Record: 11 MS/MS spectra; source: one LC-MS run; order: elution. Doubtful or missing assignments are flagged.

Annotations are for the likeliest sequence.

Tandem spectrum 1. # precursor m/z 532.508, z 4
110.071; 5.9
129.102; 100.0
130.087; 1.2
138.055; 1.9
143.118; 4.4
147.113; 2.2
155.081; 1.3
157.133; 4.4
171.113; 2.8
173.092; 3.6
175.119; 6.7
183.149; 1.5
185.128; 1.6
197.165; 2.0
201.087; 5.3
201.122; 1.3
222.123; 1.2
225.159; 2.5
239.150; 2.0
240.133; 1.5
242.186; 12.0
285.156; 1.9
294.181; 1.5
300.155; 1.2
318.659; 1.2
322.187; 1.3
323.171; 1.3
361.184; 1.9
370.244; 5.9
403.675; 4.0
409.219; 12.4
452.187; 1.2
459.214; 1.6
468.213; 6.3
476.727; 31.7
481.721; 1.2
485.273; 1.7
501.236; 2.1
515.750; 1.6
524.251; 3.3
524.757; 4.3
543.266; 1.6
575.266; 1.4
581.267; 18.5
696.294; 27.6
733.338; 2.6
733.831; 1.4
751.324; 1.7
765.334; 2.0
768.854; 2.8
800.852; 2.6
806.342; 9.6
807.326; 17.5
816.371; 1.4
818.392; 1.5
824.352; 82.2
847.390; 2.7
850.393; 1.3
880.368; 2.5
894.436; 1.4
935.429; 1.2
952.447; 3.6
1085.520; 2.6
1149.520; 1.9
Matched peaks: y1 +R at 175.119, y3 +GE at 361.184, y5++ +M(+15.99)K at 318.659, y10 at 1149.520, y10++ at 575.266, y14++ at 765.334, y15++ +A at 800.852, y16++ +V at 850.393, y7-H2O at 818.392, y10-CH4SO at 1085.520, y10-CH4SO++ at 543.266, y14-CH4SO++ at 733.338, y15-CH4SO++ at 768.854, imm(H) at 110.071
First choice: VKAEVAAGDHPTDAEM(+15.99)KGER
Reliability: very likely, 90%
Monoisotopic mass: 2126.0062 Da; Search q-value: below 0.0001; Source protein: Peptidyl-prolyl cis-trans isomerase FKBP4 (Fkbp4, P30416); Protein positions: 425-444; Taxon: Mus musculus

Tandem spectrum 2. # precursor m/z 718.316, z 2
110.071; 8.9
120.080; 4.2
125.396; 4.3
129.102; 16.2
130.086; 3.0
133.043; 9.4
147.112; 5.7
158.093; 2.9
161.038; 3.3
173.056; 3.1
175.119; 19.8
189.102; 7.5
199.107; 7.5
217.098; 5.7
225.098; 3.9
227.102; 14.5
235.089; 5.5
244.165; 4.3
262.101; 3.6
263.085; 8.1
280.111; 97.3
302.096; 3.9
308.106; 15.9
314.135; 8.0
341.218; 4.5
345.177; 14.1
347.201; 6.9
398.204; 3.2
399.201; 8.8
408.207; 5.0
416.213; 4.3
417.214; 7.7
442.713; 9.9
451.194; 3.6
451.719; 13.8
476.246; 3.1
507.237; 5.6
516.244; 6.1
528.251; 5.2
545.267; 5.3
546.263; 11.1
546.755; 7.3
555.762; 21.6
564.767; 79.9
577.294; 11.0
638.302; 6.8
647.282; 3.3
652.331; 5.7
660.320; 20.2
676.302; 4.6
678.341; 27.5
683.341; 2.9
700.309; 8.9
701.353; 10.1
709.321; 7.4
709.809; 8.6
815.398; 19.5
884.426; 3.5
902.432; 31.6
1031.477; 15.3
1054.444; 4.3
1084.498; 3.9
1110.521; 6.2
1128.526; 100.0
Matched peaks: y1 +R at 175.119, y3 +AT at 347.201, y4 +E at 476.246, y5 +T at 577.294, y6 +T at 678.341, y7 +H at 815.398, y7++ at 408.207, y8 +S at 902.432, y8++ at 451.719, y9 +E at 1031.477, y9++ at 516.244, y10 +P at 1128.526, y10++ at 564.767, y11++ +F at 638.302, b2 +C(+57.02)F at 308.106, y1-NH3 at 158.093, y7-H2O++ at 399.201, y8-H2O at 884.426, y8-H2O++ at 442.713, y9-H2O++ at 507.237, y10-H2O at 1110.521, y10-H2O++ at 555.762, a1 at 133.043, a2 at 280.111, precursor-NH3++ at 709.809, internal PE-CO at 199.107, internal SH at 225.098, internal PE at 227.102, internal PES at 314.135, internal PESH at 451.194, imm(H) at 110.071, imm(F) at 120.080
First choice: C(+57.02)FPESHTTEATR
Reliability: near certain, 99%
Monoisotopic mass: 1434.6198 Da; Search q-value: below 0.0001; Source protein: Bleomycin hydrolase (Blmh, Q8R016); Protein positions: 164-175; Taxon: Mus musculus

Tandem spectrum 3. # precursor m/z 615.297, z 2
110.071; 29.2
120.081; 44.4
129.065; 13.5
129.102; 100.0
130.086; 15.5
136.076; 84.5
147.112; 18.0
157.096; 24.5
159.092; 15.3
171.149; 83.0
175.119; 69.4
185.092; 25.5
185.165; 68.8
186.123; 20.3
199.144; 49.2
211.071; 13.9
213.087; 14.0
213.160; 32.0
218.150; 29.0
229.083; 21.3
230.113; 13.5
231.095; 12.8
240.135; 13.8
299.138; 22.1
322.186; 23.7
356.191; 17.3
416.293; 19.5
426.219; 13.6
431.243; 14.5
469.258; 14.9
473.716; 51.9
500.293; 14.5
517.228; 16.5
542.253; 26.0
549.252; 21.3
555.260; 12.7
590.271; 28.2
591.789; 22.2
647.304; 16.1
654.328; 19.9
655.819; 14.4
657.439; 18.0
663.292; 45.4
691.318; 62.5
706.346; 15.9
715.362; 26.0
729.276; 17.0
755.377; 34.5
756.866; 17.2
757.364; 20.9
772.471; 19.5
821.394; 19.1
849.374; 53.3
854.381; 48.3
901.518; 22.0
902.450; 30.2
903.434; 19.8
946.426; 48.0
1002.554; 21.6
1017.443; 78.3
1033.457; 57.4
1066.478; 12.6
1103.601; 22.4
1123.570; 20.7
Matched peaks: y1 +R at 175.119, y5 at 590.271, y6 +T at 691.318, y7 +Y at 854.381, y8 +Y at 1017.443, b2 +LV at 213.160, y3-NH3 at 356.191, a2 at 185.165, imm(Y) at 136.076
First choice: LVYYTGC(+57.02)PTR
Reliability: very likely, 90%
Monoisotopic mass: 1228.5910 Da; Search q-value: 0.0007; Source protein: FERM domain-containing protein 6 (Frmd6, Q8C0V9); Protein positions: 300-309; Taxon: Mus musculus
Probably mixed in: VGKETVQTTEDQILKR, 3+, precursor 615.67. Ions: b2 at 157.096, y5 at 657.439, y6 at 772.471, y8 at 1002.554, y9 at 1103.601

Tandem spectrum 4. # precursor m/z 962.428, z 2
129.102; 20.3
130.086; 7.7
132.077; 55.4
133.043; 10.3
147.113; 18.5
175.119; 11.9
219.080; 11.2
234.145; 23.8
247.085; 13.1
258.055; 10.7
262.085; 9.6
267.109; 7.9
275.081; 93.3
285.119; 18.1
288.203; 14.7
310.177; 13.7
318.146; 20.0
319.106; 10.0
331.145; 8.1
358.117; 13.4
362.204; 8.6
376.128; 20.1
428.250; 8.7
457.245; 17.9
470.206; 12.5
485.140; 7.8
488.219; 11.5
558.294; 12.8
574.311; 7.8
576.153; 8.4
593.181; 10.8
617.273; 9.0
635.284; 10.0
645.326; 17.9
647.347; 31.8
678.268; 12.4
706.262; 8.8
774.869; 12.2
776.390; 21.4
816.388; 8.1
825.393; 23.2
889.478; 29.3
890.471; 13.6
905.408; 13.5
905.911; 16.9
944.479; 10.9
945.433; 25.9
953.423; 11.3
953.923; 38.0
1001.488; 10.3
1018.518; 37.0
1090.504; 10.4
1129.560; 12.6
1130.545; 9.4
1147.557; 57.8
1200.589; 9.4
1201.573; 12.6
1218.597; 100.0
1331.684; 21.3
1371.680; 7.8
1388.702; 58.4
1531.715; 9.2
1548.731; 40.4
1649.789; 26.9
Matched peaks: y1 +K at 147.113, y2 +S at 234.145, y3 +Q at 362.204, y5 +RE at 647.347, y6 +E at 776.390, y7 +L at 889.478, y8 +E at 1018.518, y9 +E at 1147.557, y10 +A at 1218.597, y11 +L at 1331.684, y12 +G at 1388.702, y13 +C(+57.02) at 1548.731, y13++ at 774.869, y14 +T at 1649.789, y14++ at 825.393, y15++ +C(+57.02) at 905.408, b2 +NC(+57.02) at 275.081, b3 +T at 376.128, b5 +C(+57.02)G at 593.181, b6 +L at 706.262, y1-H2O at 129.102, y1-NH3 at 130.086, y8-NH3 at 1001.488, y10-H2O at 1200.589, y10-NH3 at 1201.573, y12-NH3 at 1371.680, y13-NH3 at 1531.715, y14-H2O++ at 816.388, b2-NH3 at 258.055, b3-H2O at 358.117, b5-NH3 at 576.153, a2 at 247.085, a6 at 678.268, precursor-H2O++ at 953.423, precursor-NH3++ at 953.923, internal C(+57.02)T at 262.085, internal TC(+57.02)G at 319.106, internal C(+57.02)GL at 331.145, imm(C(cam)) at 133.043, y15++ isotope at 905.911
First choice: NC(+57.02)TC(+57.02)GLAEELEREQSK
Reliability: near certain, 99%
Monoisotopic mass: 1922.8462 Da; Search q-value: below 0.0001; Source protein: Anamorsin (Ciapin1, Q8WTY4); Protein positions: 246-261; Taxon: Mus musculus

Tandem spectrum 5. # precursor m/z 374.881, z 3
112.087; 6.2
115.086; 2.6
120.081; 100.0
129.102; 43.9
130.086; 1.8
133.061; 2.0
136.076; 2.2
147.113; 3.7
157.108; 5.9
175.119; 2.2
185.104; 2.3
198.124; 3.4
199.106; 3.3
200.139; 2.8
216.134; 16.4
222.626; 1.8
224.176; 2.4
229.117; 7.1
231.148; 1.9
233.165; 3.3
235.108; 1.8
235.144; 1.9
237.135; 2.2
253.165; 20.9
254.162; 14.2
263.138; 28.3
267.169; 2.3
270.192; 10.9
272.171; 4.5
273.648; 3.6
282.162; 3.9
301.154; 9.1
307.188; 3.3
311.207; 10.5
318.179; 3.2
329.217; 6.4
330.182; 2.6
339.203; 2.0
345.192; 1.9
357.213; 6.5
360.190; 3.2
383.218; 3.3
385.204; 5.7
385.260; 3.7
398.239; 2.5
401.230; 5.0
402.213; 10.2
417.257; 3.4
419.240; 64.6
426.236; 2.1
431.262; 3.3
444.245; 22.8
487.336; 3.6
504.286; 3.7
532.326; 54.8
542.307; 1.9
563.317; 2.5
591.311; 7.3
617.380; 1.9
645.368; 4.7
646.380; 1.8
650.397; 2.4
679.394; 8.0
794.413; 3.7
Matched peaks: y1 +R at 175.119, y6 at 794.413, b2 +KS at 216.134, b3 +I at 329.217, y1-H2O at 157.108, b2-H2O at 198.124, b2-NH3 at 199.106, b3-H2O at 311.207, b7-H2O++ at 401.230, imm(R-NH3) at 112.087, imm(F) at 120.081
First choice: KSIFQKSER
Reliability: likely, 65%
Other candidates: other - long shot, 35%

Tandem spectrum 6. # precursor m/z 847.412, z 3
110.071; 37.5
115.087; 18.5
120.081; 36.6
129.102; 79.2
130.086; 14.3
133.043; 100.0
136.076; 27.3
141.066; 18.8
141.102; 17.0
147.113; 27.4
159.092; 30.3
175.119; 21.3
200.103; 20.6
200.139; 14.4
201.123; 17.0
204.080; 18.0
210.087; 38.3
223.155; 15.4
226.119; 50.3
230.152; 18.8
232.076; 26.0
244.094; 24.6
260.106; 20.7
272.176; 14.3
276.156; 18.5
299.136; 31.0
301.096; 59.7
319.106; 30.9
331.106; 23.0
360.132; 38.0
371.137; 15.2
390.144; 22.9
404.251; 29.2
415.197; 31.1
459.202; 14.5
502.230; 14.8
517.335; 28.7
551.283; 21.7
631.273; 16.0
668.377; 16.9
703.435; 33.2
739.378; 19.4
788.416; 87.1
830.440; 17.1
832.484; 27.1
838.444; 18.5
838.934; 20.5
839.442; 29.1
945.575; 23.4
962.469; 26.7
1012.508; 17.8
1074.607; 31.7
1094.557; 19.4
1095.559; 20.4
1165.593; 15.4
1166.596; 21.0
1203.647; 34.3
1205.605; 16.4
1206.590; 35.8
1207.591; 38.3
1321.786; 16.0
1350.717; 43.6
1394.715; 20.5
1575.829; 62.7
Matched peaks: y1 +K at 147.113, y2 +E at 276.156, y3 +K at 404.251, y4 +L at 517.335, y6 +SV at 703.435, y7 +E at 832.484, y9 +EL at 1074.607, y10 +E at 1203.647, y11 +F at 1350.717, y13 +PQ at 1575.829, y13++ at 788.416, y14++ +T at 838.934, y16++ +C(+57.02)S at 962.469, b3 +GTC(+57.02) at 319.106, b4 +A at 390.144, y1-H2O at 129.102, y1-NH3 at 130.086, b2-H2O at 141.066, b3-H2O at 301.096, internal C(+57.02)AQ at 360.132, internal C(+57.02)AQV at 459.202, internal PQFE at 502.230, internal PQFEE at 631.273, imm(F) at 120.081, imm(C(cam)) at 133.043, y14++ isotope at 839.442
First choice: GTC(+57.02)AQVC(+57.02)STPQFEELESVLKEK
Reliability: very likely, 90%
Monoisotopic mass: 2539.1934 Da; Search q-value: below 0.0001
Probably mixed in: IWDLAQQVSLNSYR, 2+, precursor 846.94. Ions: y1 at 175.119, b3 at 415.197, y6 at 739.378, y7 at 838.444, y9 at 1094.557, y10 at 1165.593

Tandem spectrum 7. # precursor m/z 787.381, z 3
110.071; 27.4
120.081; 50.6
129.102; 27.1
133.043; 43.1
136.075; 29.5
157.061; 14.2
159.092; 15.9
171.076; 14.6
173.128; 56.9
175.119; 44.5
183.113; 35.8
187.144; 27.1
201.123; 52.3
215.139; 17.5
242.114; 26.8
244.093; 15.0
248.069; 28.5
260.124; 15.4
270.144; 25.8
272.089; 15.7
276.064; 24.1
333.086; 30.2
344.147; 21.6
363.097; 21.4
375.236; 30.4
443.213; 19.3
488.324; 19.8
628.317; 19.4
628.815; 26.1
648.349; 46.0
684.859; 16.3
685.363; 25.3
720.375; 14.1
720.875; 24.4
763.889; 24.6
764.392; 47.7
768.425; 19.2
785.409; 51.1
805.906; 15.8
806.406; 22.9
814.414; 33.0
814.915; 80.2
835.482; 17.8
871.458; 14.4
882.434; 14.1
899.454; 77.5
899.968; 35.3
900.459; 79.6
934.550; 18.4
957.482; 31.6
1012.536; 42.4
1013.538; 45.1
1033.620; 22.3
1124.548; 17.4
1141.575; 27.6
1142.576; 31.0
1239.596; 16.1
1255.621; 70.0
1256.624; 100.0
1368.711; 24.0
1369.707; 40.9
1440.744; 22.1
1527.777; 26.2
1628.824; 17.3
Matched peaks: y1 +R at 175.119, y3 +SL at 375.236, y4 +L at 488.324, y5 +C(+57.02) at 648.349, y6 +H at 785.409, y7 +N at 899.454, y8 +L at 1012.536, y9 +E at 1141.575, y10 +N at 1255.621, y10++ at 628.317, y11 +I at 1368.711, y11++ at 684.859, y12++ +A at 720.375, y13++ +S at 763.889, y14++ +T at 814.414, b2 +LS at 201.123, y7-NH3 at 882.434, y9-NH3 at 1124.548, y14-NH3++ at 805.906, b2-H2O at 183.113, b3-H2O at 270.144, a2 at 173.128, internal TSA-H2O at 242.114, internal TSA at 260.124, internal C(+57.02)DG at 333.086, internal SC(+57.02)D at 363.097, imm(H) at 110.071, imm(C(cam)) at 133.043, y10++ isotope at 628.815, y11++ isotope at 685.363, y12++ isotope at 720.875, y14-NH3++ isotope at 806.406, y7 isotope at 900.459, y8 isotope at 1013.538, y9 isotope at 1142.576, y10 isotope at 1256.624
First choice: LSSC(+57.02)DGLTSAINELNHC(+57.02)LSLR
Reliability: near certain, 99%
Monoisotopic mass: 2359.1260 Da; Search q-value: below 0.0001; Source protein: Bifunctional glutamate/proline--tRNA ligase (Eprs1, B9EIU1); Protein positions: 89-109; Taxon: Mus musculus

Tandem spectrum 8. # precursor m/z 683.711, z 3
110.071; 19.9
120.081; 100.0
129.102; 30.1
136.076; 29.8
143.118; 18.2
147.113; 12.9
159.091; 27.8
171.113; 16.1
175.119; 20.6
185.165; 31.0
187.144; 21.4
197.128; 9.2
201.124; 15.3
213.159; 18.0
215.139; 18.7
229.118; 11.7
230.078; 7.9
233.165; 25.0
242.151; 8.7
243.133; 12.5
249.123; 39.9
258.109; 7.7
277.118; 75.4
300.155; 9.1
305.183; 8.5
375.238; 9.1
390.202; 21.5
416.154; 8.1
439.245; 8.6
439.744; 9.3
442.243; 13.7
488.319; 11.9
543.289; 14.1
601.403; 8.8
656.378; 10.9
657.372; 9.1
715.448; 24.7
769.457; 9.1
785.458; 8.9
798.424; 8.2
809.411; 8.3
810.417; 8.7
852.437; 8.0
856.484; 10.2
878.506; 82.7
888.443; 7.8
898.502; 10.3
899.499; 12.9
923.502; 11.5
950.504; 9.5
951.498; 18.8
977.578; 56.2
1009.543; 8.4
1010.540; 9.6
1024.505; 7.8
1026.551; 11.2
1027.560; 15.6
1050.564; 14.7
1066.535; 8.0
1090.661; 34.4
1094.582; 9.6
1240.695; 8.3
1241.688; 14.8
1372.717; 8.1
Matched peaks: y1 +R at 175.119, b9 at 951.498, b10 +V at 1050.564, y5-NH3 at 442.243
First choice: LNIQADQAPVIAVLGSGGGLR
Reliability: toss-up, 60%
Other candidates: other - toss-up, 40%
Probably mixed in: FEIVYNLLSLR, 2+, precursor 683.89. Ions: b2 at 277.118, y3 at 375.238, b3 at 390.202, y4 at 488.319, y5 at 601.403, y6 at 715.448, y7 at 878.506, y8 at 977.578, y9 at 1090.661

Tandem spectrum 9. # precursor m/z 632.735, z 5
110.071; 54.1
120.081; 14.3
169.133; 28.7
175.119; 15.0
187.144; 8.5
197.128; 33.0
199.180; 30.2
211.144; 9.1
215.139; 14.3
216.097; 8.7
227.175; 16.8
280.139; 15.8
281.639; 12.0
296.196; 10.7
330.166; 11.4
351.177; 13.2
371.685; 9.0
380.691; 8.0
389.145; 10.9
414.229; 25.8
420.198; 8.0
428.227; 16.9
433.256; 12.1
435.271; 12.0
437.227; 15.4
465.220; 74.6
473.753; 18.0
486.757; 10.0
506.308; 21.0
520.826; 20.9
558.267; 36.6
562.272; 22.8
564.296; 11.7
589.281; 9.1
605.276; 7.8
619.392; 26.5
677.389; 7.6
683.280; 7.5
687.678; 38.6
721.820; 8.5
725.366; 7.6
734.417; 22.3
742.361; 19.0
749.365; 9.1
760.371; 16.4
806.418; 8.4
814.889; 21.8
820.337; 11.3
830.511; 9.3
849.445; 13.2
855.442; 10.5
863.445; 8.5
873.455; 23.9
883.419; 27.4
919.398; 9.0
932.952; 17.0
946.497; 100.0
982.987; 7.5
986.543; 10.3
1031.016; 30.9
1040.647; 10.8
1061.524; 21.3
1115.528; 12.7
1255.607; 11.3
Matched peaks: y1 +R at 175.119, y3 +FL at 435.271, y4 +A at 506.308, y5 +L at 619.392, y6 +D at 734.417, y7 +D at 849.445, y8 +P at 946.497, y8++ at 473.753, y9 +D at 1061.524, y11 +GH at 1255.607, y13++ +LE at 749.365, y14++ +M at 814.889, y15++ +H at 883.419, y15+++ at 589.281, y16++ +V at 932.952, y18++ +PV at 1031.016, y18+++ at 687.678, y19+++ +L at 725.366, b3 +AAH at 280.139, b4 +A at 351.177, b5 +N at 465.220, b6 +P at 562.272, b6++ at 281.639, b7++ +P at 330.166, b8 +T at 760.371, b8++ at 380.691, b9 +L at 873.455, b9++ at 437.227, b10 +L at 986.543, b8-H2O at 742.361, b8-H2O++ at 371.685, b9-H2O at 855.442, b9-H2O++ at 428.227, internal PV-CO at 169.133, internal TL-CO at 187.144, internal PV at 197.128, internal LL-CO at 199.180, internal LP at 211.144, internal TL at 215.139, internal LL at 227.175, internal PVV at 296.196, internal HANP at 420.198, internal PVVH at 433.256, internal PVVHM at 564.296, imm(H) at 110.071, imm(F) at 120.081
First choice: AAHANPPTLLLPVVHMLEGHDPDDLAFLR
Reliability: near certain, 99%
Monoisotopic mass: 3158.6335 Da; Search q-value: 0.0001; Source protein: Mannosyl-oligosaccharide glucosidase (Mogs, Q80UM7); Protein positions: 504-532; Taxon: Mus musculus

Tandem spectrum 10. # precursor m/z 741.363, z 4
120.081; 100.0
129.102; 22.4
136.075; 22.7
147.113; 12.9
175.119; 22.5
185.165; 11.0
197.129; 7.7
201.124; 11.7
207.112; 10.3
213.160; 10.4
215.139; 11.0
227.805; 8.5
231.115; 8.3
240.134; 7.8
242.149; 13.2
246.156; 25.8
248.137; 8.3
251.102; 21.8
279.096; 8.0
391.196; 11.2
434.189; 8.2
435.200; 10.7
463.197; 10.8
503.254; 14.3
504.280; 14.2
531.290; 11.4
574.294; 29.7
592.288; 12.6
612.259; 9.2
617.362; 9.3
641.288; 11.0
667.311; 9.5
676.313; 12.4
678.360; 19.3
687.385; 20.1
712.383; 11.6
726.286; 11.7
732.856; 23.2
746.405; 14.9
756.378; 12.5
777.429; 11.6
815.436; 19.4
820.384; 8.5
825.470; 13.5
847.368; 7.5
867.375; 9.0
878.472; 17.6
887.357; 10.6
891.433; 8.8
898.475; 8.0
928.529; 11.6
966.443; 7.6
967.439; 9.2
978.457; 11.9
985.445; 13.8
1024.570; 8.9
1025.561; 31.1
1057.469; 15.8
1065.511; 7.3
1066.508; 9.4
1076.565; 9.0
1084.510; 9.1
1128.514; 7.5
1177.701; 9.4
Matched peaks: y1 +R at 175.119, y2 +A at 246.156, y5 +AAD at 503.254, y6 +A at 574.294, y7 +L at 687.385, y8 +Q at 815.436, y9 +I at 928.529, b12++ at 726.286, b14++ +LE at 847.368, y10-NH3 at 1024.570, b18-H2O++ at 1065.511, a2 at 207.112, imm(F) at 120.081
First choice: SFC(+57.02)ERFPEDGPELEEVLIQLAAADAR
Reliability: very likely, 90%
Monoisotopic mass: 2961.4178 Da; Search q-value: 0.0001; Source protein: Dipeptidyl peptidase 3 (Dpp3, Q99KK7); Protein positions: 699-724; Taxon: Mus musculus

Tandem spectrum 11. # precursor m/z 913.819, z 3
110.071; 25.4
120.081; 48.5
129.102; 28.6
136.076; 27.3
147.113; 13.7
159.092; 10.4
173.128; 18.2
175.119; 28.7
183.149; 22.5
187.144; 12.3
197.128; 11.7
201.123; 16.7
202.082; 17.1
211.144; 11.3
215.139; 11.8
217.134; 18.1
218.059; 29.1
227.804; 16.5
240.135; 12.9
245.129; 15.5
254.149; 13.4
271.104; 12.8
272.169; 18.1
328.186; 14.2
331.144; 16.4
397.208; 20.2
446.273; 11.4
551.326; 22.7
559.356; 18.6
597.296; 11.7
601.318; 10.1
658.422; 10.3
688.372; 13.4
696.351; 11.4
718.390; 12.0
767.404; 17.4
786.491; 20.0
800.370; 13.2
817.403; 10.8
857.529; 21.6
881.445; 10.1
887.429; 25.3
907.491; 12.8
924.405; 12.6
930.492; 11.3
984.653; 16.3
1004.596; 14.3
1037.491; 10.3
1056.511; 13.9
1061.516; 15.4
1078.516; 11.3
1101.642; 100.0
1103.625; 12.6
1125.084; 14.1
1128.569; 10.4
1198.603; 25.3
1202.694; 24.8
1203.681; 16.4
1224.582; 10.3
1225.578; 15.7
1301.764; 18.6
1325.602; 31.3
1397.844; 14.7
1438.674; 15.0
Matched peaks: y1 +R at 175.119, y4 +ASL at 446.273, y5 +L at 559.356, y6 +V at 658.422, y7 +Q at 786.491, y8 +A at 857.529, y9 +F at 1004.596, y10 +P at 1101.642, y10++ at 551.326, y11 +T at 1202.694, y12 +V at 1301.764, b2 +NS at 202.082, b13 at 1325.602, b14 +I at 1438.674, y21-H2O++ at 1125.084, b3-H2O at 271.104, imm(H) at 110.071, imm(F) at 120.081
First choice: NSSIASDIHGDDLIVTPFAQVLASLR
Reliability: very likely, 90%
Monoisotopic mass: 2738.4239 Da; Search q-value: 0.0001; Source protein: 3',5'-cyclic-AMP phosphodiesterase 4D (Pde4d, Q01063); Protein positions: 148-173; Taxon: Mus musculus

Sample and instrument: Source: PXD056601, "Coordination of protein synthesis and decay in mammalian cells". Species of origin: Mus musculus. Protease: trypsin. Precursors were fragmented using HCD; instrument: Orbitrap Exploris 480.